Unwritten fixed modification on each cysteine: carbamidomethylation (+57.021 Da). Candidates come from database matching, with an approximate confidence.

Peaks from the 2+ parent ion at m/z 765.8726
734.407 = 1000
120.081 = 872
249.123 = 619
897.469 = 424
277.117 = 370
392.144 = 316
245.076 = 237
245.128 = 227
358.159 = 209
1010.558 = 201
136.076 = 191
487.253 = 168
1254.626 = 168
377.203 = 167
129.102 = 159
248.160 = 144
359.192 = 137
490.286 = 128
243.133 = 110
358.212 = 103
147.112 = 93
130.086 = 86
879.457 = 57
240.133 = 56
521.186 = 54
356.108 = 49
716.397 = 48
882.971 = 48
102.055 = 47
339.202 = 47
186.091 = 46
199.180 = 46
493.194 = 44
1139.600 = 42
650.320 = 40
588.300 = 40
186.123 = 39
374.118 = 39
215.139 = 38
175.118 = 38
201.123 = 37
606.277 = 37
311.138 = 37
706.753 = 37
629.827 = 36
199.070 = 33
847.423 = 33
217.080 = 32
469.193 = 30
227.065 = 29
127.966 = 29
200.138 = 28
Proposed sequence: FEDELYPFIETK
Assignment confidence: 99%
Other possibilities: none in contention
Molecular formula: C73H103N13O23 | Share of listed intensity explained: 91% | Bonds covered: 9 of 11 | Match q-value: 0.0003 | Protein match: ATP synthase subunit alpha (atpA, B9L7Y5) | Residues: 453-464 | Observed mass: 1529.731 Da | Residues the ladder does not order: F1-E2, P7-F8
Identified fragments: 102.06 E immonium; 120.08 F immonium; 129.10 y1-H2O; 130.09 y1-NH3; 136.08 Y immonium; 147.11 y1; 215.14 int. EL-CO; 217.08 int. ED-CO; 227.07 int. ED-H2O; 243.13 int. EL; 245.08 int. ED; 245.13 int. PF; 248.16 y2; 249.12 a2; 277.12 b2; 356.11 int. EDE-H2O; 358.16 int. DEL; 358.21 int. PFI; 359.19 y3-H2O; 374.12 int. EDE; 377.20 y3; 392.14 b3; 487.25 int. PFIE; 490.29 y4; 493.19 a4; 521.19 b4; 588.30 int. PFIET; 716.40 y6-H2O; 734.41 y6; 879.46 y7-H2O; 897.47 y7; 1010.56 y8; 1139.60 y9; 1254.63 y10

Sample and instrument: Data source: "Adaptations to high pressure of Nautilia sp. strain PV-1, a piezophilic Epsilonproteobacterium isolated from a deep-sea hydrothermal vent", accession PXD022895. In terms of species, the sample is from Nautilia sp. PV-1. Recorded for this sample: strain: PV-1; material: cells; genome: NZ_CP026530. Enzyme used for proteolysis: trypsin. Measured on Q Exactive HF.